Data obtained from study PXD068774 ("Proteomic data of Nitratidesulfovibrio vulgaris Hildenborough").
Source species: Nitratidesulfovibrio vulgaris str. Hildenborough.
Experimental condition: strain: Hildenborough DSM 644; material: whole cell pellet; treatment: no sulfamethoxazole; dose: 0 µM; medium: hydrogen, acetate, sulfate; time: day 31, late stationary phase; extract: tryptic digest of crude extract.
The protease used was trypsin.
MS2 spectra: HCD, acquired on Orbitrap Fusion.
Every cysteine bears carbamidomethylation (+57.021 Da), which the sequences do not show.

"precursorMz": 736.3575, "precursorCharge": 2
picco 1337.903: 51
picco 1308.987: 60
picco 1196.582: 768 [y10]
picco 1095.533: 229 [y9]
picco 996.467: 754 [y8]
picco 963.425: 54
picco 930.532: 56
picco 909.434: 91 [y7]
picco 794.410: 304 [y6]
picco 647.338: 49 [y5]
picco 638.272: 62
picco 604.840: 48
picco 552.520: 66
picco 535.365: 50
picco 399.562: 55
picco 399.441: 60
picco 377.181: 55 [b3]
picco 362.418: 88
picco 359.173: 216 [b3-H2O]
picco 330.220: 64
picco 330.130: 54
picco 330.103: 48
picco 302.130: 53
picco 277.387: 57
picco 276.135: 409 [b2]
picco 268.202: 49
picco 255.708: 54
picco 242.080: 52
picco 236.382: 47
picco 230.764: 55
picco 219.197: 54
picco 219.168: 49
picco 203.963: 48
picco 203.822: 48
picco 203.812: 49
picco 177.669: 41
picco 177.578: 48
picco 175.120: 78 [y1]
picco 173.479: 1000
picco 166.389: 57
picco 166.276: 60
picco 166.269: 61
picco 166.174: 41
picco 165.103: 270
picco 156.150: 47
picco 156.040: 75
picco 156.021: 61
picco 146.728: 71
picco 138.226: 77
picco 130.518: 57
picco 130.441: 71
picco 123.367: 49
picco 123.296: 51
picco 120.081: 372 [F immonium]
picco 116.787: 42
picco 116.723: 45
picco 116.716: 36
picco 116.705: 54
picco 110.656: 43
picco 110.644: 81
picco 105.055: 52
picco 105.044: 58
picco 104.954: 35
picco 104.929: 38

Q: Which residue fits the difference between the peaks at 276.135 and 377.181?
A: Observed difference: 101.046. Matching residue: threonine (T). Residue mass: 101.048.

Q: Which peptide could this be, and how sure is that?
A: FQTVSDFEEITR, confident